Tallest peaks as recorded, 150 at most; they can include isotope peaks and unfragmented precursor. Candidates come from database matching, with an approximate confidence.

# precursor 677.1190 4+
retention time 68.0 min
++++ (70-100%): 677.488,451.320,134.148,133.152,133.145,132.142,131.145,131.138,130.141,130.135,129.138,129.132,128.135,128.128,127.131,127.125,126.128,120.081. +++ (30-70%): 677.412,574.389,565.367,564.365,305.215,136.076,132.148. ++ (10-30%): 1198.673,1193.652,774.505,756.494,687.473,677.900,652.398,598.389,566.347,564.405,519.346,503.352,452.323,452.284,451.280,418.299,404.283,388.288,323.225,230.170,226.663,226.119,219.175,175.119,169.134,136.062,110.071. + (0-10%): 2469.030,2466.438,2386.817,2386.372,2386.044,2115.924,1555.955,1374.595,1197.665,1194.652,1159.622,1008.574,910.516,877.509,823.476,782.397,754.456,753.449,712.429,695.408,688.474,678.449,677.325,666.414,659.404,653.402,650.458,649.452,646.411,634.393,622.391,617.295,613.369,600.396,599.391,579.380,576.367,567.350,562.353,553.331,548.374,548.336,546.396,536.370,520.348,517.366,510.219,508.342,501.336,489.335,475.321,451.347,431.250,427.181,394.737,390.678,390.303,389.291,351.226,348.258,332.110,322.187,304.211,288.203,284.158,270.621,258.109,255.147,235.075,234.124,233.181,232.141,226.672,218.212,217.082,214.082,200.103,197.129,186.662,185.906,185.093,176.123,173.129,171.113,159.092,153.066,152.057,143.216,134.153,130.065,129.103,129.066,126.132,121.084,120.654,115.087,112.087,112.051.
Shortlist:
#1 [TMTpro]-VVALSM[Oxidation]SPVDDTFISGSLDK[TMTpro] (near certain, 99%)
Modifications: a TMTpro tag on the N-terminus, oxidation on M6 and a TMTpro tag on K20
Chemical formula: C107[13C]14H199N23[15N]4O39S
Calculated monoisotopic mass: 2704.4490 Da
Precursor error: -0.8 ppm
Share of listed intensity explained: 64%
Source protein: WD repeat-containing protein 82 (WDR82, Q6UXN9)
Residues: 110-129
Organism: Homo sapiens
Precursor neutral mass: 2704.447 Da
Annotated peaks: 451.320 [y1], 566.347 [y2], 910.516 [y6], 404.283 [b1], 503.352 [b2], 574.389 [b3], 687.473 [b4], 774.505 [b5], 1008.574 [b7], 548.336 [y2-H2O], 756.494 [b5-H2O], 546.396 [a3], 284.158 [internal SPV], 332.110 [internal DDT], 427.181 [internal PVDD], 120.081 [Imm-F], 305.215 [whole tag], 126.128 [tag reporter], 126.132 [tag reporter], 127.125 [tag reporter], 127.131 [tag reporter], 128.128 [tag reporter], 128.135 [tag reporter], 129.132 [tag reporter], 129.138 [tag reporter], 130.135 [tag reporter], 130.141 [tag reporter], 131.138 [tag reporter], 131.145 [tag reporter], 132.142 [tag reporter], 132.148 [tag reporter], 133.145 [tag reporter], 133.152 [tag reporter], 134.148 [tag reporter], 134.153 [tag reporter], 121.084 [Imm-F isotope], 452.323 [y1 isotope], 567.350 [y2 isotope], 688.474 [b4 isotope]

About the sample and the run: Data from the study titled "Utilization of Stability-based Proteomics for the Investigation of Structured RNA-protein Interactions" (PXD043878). Material from Homo sapiens was analysed. Sample details: strain: LNCaP; material: nuclear lysate. Proteolysis was carried out with trypsin. Instrument: Orbitrap Exploris 480, HCD.